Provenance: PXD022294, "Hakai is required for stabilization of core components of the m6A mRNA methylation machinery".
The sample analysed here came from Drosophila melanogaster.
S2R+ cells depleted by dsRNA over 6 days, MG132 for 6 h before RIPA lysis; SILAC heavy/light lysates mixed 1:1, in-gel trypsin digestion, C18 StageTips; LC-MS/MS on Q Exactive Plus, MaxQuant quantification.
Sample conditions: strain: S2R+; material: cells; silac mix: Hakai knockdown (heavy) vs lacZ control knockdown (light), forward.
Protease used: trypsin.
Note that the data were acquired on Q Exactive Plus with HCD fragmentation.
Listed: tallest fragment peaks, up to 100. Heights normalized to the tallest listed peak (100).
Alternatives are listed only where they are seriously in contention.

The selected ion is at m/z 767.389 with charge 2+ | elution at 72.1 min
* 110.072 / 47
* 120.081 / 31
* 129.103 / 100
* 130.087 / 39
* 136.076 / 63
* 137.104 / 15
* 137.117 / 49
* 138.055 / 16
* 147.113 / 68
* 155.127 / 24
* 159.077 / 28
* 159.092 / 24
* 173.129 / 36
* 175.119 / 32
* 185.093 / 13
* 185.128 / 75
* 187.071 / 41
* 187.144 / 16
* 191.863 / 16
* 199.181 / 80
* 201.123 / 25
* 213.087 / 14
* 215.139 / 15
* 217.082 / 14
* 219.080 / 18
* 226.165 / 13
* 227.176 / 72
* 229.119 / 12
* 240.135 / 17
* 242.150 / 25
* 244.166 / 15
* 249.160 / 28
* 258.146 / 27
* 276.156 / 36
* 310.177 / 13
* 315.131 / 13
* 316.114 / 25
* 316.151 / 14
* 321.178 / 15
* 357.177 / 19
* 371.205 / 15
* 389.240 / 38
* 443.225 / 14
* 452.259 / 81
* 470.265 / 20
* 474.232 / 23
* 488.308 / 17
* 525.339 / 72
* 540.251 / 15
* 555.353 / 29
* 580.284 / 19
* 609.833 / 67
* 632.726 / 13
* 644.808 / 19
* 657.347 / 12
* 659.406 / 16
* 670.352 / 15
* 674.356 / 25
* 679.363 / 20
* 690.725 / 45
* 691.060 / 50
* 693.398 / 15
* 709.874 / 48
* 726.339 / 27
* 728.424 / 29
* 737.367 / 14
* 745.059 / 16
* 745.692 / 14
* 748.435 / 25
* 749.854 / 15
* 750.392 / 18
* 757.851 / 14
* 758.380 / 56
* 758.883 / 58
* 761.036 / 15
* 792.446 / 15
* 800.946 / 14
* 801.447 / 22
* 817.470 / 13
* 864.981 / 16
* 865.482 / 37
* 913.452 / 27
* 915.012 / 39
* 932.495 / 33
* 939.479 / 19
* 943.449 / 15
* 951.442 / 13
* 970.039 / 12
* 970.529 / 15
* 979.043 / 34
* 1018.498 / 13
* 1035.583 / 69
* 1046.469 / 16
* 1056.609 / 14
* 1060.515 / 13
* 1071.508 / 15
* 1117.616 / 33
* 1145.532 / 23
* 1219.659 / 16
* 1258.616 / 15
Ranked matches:
* DAETGKDLSEVLEK: 0.99
Elemental formula: C64H108N16O27; Calculated monoisotopic mass: 1532.7570 Da; Intensity explained: 30%; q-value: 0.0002; Precursor neutral mass: 1532.763 Da; Order not shown by the fragments: G5-K6, L8-E10
Fragment matches:
129.103: y1-H2O+
147.113: y1+
609.833: y11++
758.883: parent-H2O++ isotope
758.380: parent-H2O++
709.874: y13++
187.071: b2+
130.087: y1-NH3+
389.240: y3+
276.156: y2+
932.495: y8+
1117.616: y10+
159.077: a2+
258.146: y2-H2O+
674.356: y12++
316.114: b3+
1145.532: b11+
488.308: y4+
1046.469: b10+
1258.616: b12+
316.151: int. DLS
817.470: y7+